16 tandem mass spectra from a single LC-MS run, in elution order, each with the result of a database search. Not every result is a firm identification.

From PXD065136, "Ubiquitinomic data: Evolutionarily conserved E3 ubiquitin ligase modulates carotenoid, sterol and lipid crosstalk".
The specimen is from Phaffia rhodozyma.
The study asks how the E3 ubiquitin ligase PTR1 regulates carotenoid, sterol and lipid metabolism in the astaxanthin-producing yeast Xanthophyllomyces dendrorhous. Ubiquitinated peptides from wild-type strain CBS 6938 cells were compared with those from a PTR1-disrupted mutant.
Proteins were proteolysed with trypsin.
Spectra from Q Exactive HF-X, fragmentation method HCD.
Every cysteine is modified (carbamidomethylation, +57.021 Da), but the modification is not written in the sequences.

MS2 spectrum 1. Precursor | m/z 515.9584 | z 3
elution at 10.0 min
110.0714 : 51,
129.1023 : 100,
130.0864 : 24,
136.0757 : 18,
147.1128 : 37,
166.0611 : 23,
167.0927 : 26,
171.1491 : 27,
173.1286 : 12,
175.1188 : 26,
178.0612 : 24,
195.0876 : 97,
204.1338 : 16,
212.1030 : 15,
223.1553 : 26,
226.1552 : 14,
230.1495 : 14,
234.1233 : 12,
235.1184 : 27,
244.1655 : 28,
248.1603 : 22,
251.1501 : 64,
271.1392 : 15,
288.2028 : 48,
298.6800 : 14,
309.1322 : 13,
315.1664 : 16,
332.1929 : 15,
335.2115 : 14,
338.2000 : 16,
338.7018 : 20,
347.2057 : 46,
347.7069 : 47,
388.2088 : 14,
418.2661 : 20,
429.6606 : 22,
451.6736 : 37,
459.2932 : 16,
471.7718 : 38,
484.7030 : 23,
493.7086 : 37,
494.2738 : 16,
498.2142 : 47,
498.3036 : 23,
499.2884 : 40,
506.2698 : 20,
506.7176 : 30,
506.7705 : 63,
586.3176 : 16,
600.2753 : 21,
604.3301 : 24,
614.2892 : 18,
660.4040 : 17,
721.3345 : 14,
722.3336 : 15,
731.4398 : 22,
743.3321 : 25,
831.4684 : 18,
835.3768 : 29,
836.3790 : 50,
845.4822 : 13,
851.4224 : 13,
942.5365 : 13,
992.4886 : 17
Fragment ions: 129.1023 = y1-H2O; 506.7705 = y9-NH3++; 499.2884 = b5-H2O; 471.7718 = y8++; 147.1128 = y1; 130.0864 = y1-NH3; 604.3301 = b6; 248.1603 = y2; 731.4398 = y6; 418.2661 = y4; 660.4040 = y5; 586.3176 = b6-H2O; 230.1495 = b2; 845.4822 = y7; 942.5365 = y8
Best hit: KTVSTSPNAK[GG]AVTK (near certain)
Neutral mass: 1544.853 Da | Residues whose order the peaks leave open: K1-T2, V3-S6, A11-V12

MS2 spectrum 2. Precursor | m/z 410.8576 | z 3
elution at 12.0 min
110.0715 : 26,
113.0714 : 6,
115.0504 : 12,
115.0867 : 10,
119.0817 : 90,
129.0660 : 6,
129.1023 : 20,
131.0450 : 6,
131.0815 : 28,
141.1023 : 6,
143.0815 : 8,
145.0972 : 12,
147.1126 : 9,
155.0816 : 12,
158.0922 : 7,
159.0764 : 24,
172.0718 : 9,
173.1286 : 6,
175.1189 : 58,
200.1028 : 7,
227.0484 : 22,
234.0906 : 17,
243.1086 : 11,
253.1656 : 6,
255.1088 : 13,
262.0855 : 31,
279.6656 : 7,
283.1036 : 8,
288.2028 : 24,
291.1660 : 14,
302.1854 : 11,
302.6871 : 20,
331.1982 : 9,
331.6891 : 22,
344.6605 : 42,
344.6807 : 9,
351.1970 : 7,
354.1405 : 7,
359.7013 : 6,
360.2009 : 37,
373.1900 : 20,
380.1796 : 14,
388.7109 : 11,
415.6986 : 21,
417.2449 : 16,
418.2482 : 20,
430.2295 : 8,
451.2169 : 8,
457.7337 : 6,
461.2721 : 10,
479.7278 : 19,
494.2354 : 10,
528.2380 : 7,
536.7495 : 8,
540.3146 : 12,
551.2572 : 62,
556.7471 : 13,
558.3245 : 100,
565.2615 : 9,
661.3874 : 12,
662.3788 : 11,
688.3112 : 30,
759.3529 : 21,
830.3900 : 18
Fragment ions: 551.2572 = y5; 175.1189 = y1; 344.6605 = y6++; 688.3112 = y6; 131.0815 = a2; 110.0715 = immonium H; 159.0764 = b2; 759.3529 = y7; 415.6986 = y8++; 479.7278 = y10++; 830.3900 = y8; 380.1796 = y7++; 556.7471 = y12-NH3++; 255.1088 = b3-H2O; 243.1086 = NGA internal; 494.2354 = y4; 565.2615 = y12++; 451.2169 = y9++; 536.7495 = y11++; 528.2380 = y11-NH3++; 158.0922 = y1-NH3; 200.1028 = GAA internal
Best hit: TGNGAAAHGGFDR (near certain)
Neutral mass: 1229.551 Da | Residues whose order the peaks leave open: G10-D12

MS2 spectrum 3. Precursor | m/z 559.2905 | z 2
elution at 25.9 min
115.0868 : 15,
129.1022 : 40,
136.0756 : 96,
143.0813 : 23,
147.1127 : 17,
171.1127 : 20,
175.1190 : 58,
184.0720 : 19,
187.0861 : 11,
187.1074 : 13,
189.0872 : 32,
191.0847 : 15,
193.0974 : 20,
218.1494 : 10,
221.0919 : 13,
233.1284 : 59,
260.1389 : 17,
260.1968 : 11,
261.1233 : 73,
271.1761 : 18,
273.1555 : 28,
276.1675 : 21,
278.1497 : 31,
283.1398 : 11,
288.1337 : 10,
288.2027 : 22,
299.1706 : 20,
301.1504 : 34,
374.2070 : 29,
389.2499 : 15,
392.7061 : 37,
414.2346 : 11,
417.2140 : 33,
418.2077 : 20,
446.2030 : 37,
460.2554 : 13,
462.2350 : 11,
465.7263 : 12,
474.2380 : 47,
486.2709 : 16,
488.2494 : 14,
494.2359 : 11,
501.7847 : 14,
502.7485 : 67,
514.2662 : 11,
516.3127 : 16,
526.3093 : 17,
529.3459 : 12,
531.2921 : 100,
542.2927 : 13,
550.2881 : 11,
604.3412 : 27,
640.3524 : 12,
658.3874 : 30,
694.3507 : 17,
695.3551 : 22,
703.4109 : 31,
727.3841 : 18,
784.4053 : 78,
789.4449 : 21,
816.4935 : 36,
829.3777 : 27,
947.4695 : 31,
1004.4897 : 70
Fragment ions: 136.0756 = immonium Y; 784.4053 = y7; 1004.4897 = y9; 502.7485 = y9++; 175.1190 = y1; 474.2380 = y8++; 392.7061 = y7++; 947.4695 = y8; 276.1675 = y2; 171.1127 = b2; 727.3841 = y6; 526.3093 = y4; 389.2499 = y3; 640.3524 = y5; 465.7263 = y8-NH3++; 550.2881 = parent-H2O++; 494.2359 = y9-NH3++
Best hit: IGYGSNHLTR (near certain)
Neutral mass: 1116.566 Da | Residues whose order the peaks leave open: none

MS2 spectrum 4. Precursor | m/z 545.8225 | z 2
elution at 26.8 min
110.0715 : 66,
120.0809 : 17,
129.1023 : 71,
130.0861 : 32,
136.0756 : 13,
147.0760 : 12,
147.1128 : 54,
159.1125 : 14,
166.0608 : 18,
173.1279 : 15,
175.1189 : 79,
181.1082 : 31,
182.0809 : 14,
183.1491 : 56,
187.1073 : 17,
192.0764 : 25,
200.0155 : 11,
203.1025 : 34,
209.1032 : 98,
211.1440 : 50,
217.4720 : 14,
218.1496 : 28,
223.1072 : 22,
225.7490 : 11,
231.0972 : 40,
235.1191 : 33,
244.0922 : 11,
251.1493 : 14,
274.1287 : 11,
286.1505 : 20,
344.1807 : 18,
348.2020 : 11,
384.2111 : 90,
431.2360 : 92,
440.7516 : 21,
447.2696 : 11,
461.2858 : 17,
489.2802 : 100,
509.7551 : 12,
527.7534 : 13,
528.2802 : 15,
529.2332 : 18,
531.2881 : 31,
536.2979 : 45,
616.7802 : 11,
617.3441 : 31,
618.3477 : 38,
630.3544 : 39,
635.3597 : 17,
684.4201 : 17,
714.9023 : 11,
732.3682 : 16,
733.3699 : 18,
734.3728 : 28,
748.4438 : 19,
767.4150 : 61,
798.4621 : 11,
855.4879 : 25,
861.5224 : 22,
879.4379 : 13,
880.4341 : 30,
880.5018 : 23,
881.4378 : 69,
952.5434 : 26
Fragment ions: 489.2802 = y9++; 384.2111 = y7++; 129.1023 = y1-H2O; 110.0715 = immonium H; 767.4150 = y7; 183.1491 = a2; 147.1128 = y1; 211.1440 = b2; 630.3544 = y6; 130.0861 = y1-NH3; 531.2881 = y5; 218.1496 = y2; 855.4879 = b8-H2O; 880.5018 = y8; 440.7516 = y8++; 461.2858 = b4; 348.2020 = PLH internal; 447.2696 = PLHV internal
Best hit: LPLHVNQAAK (near certain)
Neutral mass: 1089.630 Da | Residues whose order the peaks leave open: N6-A8

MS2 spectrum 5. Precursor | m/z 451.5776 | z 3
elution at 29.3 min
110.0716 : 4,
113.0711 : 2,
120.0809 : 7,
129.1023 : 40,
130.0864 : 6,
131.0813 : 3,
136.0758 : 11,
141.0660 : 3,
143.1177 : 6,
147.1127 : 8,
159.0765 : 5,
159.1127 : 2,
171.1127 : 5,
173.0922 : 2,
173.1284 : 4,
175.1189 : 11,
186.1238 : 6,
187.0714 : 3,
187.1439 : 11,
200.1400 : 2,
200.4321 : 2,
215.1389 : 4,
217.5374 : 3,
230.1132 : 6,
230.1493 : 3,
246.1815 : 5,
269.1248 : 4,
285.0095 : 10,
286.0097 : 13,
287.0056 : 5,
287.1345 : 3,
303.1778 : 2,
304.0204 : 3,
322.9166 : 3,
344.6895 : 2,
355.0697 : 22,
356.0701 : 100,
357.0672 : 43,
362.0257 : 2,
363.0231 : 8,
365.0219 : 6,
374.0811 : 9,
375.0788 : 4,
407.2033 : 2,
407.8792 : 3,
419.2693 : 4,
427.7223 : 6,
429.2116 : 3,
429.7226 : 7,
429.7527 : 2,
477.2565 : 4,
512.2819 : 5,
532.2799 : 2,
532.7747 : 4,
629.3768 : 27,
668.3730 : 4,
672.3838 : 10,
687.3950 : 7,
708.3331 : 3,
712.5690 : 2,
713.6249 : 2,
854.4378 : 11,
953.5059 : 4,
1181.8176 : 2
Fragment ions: 129.1023 = y1-H2O; 854.4378 = y8; 147.1127 = y1; 143.1177 = a2; 427.7223 = y8++; 130.0864 = y1-NH3; 512.2819 = y4; 171.1127 = b2; 246.1815 = y2; 110.0716 = immonium H; 477.2565 = y9++; 953.5059 = y9; 668.3730 = y6; 532.7747 = y10-NH3++; 532.2799 = y10-H2O++
Best hit: LGTQVGEGVHEVK (very likely)
Neutral mass: 1351.711 Da | Residues whose order the peaks leave open: L1-G2, T3-Q4, G6-E7, G8-V9, H10-E11

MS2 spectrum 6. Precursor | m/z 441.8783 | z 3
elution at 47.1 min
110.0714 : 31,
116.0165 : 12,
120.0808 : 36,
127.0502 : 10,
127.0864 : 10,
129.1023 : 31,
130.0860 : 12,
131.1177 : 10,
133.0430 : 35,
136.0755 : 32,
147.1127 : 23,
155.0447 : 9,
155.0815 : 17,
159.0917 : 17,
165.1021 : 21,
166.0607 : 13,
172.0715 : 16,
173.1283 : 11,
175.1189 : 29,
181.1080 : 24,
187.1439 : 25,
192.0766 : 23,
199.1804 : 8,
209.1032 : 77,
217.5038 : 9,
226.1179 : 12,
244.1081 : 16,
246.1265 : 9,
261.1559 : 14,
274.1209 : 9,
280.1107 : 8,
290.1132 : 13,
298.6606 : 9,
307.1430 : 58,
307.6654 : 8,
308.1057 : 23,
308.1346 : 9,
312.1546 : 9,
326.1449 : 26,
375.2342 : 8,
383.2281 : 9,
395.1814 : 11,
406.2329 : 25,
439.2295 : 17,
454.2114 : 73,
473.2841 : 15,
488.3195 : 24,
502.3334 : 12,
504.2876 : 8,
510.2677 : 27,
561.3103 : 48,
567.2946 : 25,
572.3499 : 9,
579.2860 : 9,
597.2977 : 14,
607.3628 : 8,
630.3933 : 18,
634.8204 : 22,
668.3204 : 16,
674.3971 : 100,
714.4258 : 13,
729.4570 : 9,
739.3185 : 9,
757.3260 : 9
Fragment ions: 454.2114 = y3; 307.1430 = y2; 120.0808 = immonium F; 133.0430 = immonium C(cam); 110.0714 = immonium H; 129.1023 = y1-H2O; 510.2677 = b5; 326.1449 = b3; 567.2946 = y4; 147.1127 = y1; 439.2295 = b4; 597.2977 = b6; 290.1132 = y2-NH3; 130.0860 = y1-NH3; 579.2860 = b6-H2O; 757.3260 = b7; 739.3185 = b7-H2O; 308.1346 = b3-H2O
Best hit: TSHLASCIFCK (near certain)
Neutral mass: 1322.613 Da | Residues whose order the peaks leave open: T1-H3

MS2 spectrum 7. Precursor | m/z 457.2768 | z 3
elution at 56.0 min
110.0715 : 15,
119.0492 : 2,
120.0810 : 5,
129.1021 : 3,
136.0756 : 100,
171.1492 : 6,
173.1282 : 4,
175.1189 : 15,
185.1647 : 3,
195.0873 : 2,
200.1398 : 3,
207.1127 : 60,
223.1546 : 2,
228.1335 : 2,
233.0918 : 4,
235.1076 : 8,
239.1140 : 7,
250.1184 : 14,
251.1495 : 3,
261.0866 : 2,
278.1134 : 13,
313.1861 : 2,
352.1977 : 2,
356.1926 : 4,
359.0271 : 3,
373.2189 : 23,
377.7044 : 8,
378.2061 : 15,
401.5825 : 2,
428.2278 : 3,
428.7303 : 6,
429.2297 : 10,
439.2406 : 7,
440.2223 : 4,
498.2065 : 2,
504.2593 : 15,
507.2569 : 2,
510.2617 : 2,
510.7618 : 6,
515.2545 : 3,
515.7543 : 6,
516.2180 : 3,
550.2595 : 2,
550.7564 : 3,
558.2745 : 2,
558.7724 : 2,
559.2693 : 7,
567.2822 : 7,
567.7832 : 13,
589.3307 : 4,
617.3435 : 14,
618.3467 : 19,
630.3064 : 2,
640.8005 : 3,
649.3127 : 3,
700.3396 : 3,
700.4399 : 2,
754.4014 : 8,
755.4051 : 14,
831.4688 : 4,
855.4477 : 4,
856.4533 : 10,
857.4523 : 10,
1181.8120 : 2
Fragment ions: 175.1189 = y1; 171.1492 = a2; 589.3307 = y5; 831.4688 = y6; 313.1861 = b3
Best hit: VVNLIK[GG]SEVVR (very likely)
Neutral mass: 1368.809 Da | Residues whose order the peaks leave open: V1-N3, S7-V10
Likely co-fragmented peptide: AYNYTHLMPTR/3 at m/z 456.22, with 235.1076 = b2; 373.2189 = y3; 504.2593 = y4; 617.3435 = y5; 754.4014 = y6; 855.4477 = y7

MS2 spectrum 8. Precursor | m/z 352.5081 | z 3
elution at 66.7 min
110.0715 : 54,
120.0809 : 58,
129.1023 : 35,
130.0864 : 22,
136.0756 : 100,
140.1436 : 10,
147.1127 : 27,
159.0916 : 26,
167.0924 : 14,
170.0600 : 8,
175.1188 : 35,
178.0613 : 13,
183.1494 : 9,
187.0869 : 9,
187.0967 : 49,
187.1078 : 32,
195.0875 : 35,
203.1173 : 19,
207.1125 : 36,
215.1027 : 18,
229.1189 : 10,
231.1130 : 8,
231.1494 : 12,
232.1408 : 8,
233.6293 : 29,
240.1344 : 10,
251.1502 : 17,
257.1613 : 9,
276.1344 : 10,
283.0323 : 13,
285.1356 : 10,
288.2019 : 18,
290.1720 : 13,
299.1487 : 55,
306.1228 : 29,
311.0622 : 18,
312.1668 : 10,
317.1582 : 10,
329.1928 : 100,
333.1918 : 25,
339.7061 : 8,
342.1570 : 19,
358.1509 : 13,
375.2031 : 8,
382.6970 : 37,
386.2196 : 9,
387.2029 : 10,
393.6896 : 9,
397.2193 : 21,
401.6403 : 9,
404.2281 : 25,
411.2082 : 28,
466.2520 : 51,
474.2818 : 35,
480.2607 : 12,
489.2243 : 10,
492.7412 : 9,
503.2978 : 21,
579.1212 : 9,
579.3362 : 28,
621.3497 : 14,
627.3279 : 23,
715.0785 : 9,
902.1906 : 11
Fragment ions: 136.0756 = immonium Y; 120.0809 = immonium F; 110.0715 = immonium H; 382.6970 = y5++; 207.1125 = a2; 129.1023 = y1-H2O; 411.2082 = y6++; 147.1127 = y1; 159.0916 = immonium W; 333.1918 = y2; 627.3279 = y4; 130.0864 = y1-NH3; 342.1570 = GHF internal; 358.1509 = YGH internal; 480.2607 = y3; 489.2243 = GHFF internal; 492.7412 = y7++
Best hit: AYGHFFWK (near certain)
Neutral mass: 1054.502 Da | Residues whose order the peaks leave open: none
Likely co-fragmented peptide: KQFVLDVLHPGR/4 at m/z 352.96, with 175.1188 = y1; 232.1408 = y2; 257.1613 = b2; 329.1928 = y3; 404.2281 = b3; 466.2520 = y4; 503.2978 = b4; 579.3362 = y5

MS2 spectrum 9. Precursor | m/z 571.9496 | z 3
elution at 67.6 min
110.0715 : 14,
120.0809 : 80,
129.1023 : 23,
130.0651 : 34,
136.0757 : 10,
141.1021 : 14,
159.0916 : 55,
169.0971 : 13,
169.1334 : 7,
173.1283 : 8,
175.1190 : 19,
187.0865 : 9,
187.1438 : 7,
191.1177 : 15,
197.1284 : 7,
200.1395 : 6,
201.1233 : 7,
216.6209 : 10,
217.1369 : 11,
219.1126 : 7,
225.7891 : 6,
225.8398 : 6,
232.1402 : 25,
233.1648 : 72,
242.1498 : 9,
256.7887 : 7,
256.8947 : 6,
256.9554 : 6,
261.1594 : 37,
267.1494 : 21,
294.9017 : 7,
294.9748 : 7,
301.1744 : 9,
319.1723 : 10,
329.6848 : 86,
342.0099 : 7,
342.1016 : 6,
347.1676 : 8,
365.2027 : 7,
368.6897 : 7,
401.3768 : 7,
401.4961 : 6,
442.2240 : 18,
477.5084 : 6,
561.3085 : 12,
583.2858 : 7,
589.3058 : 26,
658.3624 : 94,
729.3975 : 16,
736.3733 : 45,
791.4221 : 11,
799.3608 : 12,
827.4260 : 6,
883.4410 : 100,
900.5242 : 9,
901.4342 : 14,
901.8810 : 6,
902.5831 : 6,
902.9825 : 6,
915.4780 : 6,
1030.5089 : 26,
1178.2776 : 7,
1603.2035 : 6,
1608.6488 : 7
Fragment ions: 658.3624 = y5; 329.6848 = y5++; 159.0916 = immonium W; 175.1190 = y1; 729.3975 = y6; 141.1021 = a2; 169.0971 = b2; 799.3608 = b7; 561.3085 = y4; 319.1723 = y3; 365.2027 = y6++; 583.2858 = b5; 915.4780 = y7
Best hit: APVWESEWAPK[GG]GSR (near certain)
Neutral mass: 1712.827 Da | Residues whose order the peaks leave open: A1-P2, V3-E5, S6-E7, G12-S13

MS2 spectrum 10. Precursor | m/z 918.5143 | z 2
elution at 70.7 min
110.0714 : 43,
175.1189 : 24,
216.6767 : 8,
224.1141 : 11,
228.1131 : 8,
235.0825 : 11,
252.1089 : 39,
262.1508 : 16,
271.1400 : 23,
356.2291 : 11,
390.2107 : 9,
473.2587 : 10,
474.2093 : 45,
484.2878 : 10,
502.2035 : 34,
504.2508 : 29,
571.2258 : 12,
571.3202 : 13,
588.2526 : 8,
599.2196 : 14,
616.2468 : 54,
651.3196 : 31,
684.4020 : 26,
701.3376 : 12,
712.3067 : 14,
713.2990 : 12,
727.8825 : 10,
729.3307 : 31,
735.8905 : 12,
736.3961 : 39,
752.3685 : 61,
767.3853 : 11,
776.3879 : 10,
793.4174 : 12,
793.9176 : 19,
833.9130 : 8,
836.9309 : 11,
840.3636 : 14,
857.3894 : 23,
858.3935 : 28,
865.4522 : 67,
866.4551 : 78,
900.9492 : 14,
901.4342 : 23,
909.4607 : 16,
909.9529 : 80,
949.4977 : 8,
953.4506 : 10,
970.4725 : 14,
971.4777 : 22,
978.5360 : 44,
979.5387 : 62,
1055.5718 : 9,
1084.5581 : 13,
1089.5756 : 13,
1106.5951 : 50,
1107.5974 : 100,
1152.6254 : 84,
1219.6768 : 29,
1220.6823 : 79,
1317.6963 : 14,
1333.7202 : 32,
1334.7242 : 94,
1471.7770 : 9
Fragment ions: 1334.7242 = y13-H2O; 1152.6254 = y11; 684.4020 = b5; 571.3202 = b4; 356.2291 = b2; 484.2878 = b3; 1055.5718 = y10
Best hit: LK[GG]QSLPPGLDVQEIGK (very likely)
Neutral mass: 1835.014 Da | Residues whose order the peaks leave open: L1-K2, P7-K16
Likely co-fragmented peptide: YSNHNLQILTFNQSR/2 at m/z 917.96, with 175.1189 = y1; 262.1508 = y2; 390.2107 = y3; 502.2035 = b4; 504.2508 = y4; 616.2468 = b5; 651.3196 = y5; 729.3307 = b6; 752.3685 = y6; 857.3894 = b7; 865.4522 = y7; 970.4725 = b8; 978.5360 = y8; 1106.5951 = y9; 1219.6768 = y10; 1333.7202 = y11

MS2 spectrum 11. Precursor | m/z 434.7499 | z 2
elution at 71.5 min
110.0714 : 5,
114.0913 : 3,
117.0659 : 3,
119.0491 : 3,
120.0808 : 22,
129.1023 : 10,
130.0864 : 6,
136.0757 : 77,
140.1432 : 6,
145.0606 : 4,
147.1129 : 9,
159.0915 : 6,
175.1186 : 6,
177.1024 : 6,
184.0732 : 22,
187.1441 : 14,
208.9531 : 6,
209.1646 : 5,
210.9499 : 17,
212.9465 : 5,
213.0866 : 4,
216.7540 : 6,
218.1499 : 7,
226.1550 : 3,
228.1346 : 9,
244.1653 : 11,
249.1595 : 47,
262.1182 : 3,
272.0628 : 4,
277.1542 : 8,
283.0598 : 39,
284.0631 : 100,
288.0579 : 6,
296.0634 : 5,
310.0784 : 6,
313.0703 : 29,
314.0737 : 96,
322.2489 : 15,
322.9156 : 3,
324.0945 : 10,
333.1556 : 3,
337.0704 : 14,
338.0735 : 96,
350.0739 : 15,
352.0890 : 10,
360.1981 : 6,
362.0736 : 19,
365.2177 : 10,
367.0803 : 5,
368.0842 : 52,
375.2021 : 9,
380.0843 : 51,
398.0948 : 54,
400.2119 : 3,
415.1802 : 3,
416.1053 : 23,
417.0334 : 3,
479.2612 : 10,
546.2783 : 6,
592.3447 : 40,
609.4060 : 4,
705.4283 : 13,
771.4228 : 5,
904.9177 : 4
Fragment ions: 136.0757 = immonium Y; 249.1595 = a2; 592.3447 = y5; 120.0808 = immonium F; 705.4283 = y6; 129.1023 = y1-H2O; 365.2177 = y3; 479.2612 = y4; 147.1129 = y1; 375.2021 = LNF internal; 277.1542 = b2; 218.1499 = y2; 130.0864 = y1-NH3; 333.1556 = NFA internal
Best hit: YLLNFAK (near certain)
Neutral mass: 867.485 Da | Residues whose order the peaks leave open: none

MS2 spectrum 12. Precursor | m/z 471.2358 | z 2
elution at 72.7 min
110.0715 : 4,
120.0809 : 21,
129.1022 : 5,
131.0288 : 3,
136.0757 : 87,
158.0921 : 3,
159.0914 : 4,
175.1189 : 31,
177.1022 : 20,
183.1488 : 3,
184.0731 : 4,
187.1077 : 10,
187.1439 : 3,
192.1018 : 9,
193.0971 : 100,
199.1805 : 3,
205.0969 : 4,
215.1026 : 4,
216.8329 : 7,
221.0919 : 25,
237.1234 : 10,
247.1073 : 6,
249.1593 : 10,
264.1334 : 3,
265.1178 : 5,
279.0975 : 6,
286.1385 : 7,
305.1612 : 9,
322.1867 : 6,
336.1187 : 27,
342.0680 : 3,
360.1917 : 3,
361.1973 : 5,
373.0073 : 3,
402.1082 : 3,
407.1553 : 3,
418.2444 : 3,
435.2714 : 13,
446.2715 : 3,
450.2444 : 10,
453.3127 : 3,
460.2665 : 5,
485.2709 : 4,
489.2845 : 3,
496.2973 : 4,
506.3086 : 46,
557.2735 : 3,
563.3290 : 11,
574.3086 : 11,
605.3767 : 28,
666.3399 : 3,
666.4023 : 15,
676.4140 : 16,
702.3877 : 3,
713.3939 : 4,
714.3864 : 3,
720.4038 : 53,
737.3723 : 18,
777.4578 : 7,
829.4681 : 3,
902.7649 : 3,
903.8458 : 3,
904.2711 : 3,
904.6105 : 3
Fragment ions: 136.0757 = immonium Y; 175.1189 = y1; 120.0809 = immonium F; 177.1022 = a2; 737.3723 = y5; 574.3086 = y4; 460.2665 = y3; 361.1973 = y2; 205.0969 = b2; 159.0914 = immonium W; 158.0921 = y1-NH3
Best hit: GFYNVWR (near certain)
Neutral mass: 940.457 Da | Residues whose order the peaks leave open: G1-F2
Likely co-fragmented peptide: GYDVALFR/2 at m/z 470.75, with 221.0919 = b2; 322.1867 = y2; 336.1187 = b3; 435.2714 = y3; 506.3086 = y4; 605.3767 = y5; 720.4038 = y6

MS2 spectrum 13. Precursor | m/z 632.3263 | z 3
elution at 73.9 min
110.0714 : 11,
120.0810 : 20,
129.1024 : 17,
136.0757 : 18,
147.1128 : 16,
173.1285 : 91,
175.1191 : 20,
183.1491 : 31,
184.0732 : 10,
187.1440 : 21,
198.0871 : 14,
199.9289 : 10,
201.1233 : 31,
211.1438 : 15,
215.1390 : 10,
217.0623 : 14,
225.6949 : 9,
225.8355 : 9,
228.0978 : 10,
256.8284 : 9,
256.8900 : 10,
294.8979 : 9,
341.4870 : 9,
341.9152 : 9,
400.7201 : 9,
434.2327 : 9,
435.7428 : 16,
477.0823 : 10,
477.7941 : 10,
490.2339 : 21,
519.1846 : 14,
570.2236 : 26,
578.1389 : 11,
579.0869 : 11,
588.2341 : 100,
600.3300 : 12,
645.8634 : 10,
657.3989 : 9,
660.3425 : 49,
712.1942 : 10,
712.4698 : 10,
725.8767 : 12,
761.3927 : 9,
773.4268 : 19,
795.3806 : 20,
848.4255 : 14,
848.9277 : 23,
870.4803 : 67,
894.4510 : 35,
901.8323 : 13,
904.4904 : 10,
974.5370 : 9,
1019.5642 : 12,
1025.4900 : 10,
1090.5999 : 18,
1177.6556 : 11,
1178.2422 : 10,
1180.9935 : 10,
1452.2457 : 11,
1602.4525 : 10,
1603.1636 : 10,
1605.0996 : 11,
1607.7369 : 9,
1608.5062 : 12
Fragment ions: 870.4803 = y8; 660.3425 = y6; 894.4510 = b8; 795.3806 = b7; 175.1191 = y1; 773.4268 = y7; 435.7428 = y8++; 110.0714 = immonium H; 1025.4900 = b9
Best hit: LGMDHLQVMPISQAQAR (near certain)
Neutral mass: 1893.957 Da | Residues whose order the peaks leave open: L1-Q7, S12-A16

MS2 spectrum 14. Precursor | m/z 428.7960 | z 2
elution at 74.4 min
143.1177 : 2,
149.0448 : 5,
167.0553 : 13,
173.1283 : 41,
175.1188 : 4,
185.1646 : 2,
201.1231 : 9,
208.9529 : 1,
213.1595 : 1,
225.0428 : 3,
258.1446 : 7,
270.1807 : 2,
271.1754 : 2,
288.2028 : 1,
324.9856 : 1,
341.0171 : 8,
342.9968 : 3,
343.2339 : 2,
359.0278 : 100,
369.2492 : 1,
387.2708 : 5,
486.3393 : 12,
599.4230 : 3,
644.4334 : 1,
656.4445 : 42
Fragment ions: 185.1646 = a2; 213.1595 = b2; 644.4334 = y6
Best hit: LVLAIISK (toss-up)
Neutral mass: 855.577 Da
Likely co-fragmented peptide: SLGLVVLR/2 at m/z 428.78, with 175.1188 = y1; 201.1231 = b2; 258.1446 = b3; 288.2028 = y2; 387.2708 = y3; 486.3393 = y4; 599.4230 = y5; 656.4445 = y6

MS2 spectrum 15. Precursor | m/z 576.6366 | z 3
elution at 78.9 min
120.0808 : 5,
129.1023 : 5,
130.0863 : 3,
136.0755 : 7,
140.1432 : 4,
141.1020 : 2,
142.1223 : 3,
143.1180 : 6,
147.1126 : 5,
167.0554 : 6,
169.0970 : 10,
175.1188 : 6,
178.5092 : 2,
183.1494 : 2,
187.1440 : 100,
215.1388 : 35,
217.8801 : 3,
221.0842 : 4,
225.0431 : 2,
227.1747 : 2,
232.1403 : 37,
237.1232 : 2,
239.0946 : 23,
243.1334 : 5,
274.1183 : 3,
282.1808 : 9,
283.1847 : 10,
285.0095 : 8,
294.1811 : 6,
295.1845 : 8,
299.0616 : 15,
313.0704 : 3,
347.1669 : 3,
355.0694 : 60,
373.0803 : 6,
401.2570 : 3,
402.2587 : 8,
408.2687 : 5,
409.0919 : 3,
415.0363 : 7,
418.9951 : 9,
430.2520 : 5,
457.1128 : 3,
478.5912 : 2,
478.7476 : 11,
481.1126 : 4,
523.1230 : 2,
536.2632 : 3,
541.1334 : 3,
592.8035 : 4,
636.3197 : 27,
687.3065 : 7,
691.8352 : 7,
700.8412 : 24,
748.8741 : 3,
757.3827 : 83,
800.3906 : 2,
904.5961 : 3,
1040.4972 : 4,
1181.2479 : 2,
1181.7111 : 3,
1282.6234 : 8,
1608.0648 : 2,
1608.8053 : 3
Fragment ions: 187.1440 = a2; 757.3827 = y13++; 232.1403 = y2; 215.1388 = b2; 636.3197 = y11++; 700.8412 = y12++; 478.7476 = y8++; 687.3065 = y6; 691.8352 = y12-H2O++; 175.1188 = y1; 243.1334 = LE internal; 592.8035 = y10++; 347.1669 = y3; 536.2632 = y9++; 227.1747 = IL internal; 800.3906 = y7
Best hit: TILESLDRLPNEDGR (near certain)
Neutral mass: 1726.888 Da | Residues whose order the peaks leave open: T1-I2, P10-E12

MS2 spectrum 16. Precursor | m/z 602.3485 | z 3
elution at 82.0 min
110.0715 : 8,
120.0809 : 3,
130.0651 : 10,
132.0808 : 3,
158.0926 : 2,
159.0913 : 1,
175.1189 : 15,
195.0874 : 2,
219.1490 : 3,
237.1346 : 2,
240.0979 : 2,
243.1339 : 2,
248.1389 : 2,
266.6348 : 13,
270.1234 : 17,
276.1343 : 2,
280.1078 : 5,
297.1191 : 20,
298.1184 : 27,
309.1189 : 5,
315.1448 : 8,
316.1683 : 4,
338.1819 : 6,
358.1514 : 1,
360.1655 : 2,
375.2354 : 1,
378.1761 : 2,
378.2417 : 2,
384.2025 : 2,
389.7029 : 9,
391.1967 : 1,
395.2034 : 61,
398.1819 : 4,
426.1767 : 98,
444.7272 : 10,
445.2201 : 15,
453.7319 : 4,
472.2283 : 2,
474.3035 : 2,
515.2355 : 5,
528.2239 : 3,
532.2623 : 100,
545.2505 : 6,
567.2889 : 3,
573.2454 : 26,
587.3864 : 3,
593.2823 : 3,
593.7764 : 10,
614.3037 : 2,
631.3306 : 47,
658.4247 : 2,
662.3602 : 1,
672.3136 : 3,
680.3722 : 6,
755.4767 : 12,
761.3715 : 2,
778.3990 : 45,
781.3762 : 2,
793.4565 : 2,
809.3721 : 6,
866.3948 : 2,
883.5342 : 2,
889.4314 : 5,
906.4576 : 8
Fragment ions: 175.1189 = y1; 755.4767 = y7; 110.0715 = immonium H; 680.3722 = b7; 567.2889 = b6; 587.3864 = y5; 793.4565 = b8; 474.3035 = y4; 658.4247 = y6; 378.2417 = y7++; 883.5342 = y8; 158.0926 = y1-NH3; 375.2354 = y3; 662.3602 = b7-H2O
Best hit: THGASLLLEQPALVVTR (very likely)
Neutral mass: 1804.024 Da | Residues whose order the peaks leave open: T1-L6, V15-T16